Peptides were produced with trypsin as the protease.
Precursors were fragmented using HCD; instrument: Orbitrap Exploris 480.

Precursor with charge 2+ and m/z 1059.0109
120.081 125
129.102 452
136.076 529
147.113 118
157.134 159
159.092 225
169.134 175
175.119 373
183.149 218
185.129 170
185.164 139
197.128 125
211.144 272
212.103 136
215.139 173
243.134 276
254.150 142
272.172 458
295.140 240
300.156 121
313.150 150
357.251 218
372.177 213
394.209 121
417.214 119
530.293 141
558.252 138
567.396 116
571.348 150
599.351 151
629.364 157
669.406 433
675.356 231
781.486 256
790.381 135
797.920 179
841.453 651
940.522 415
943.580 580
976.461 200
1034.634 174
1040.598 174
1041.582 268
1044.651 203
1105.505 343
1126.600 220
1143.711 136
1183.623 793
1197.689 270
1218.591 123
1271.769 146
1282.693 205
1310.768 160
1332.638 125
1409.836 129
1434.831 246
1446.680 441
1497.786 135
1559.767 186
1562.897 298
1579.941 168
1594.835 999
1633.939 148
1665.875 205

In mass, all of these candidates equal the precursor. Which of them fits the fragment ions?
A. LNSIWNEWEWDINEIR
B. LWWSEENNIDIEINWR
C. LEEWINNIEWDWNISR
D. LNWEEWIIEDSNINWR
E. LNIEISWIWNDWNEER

Answer: C
b and y ions with a match: 1 for A, 1 for B, 12 for C, 1 for D and 1 for E.

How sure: 0.99
Fragment matches: 159.092 (W immonium), 175.119 (y1), 215.139 (a2), 243.134 (b2), 372.177 (b3), 558.252 (b4), 675.356 (y5), 790.381 (y6), 976.461 (y7), 1105.505 (y8), 1218.591 (y9), 1332.638 (y10), 1446.680 (y11), 1559.767 (y12)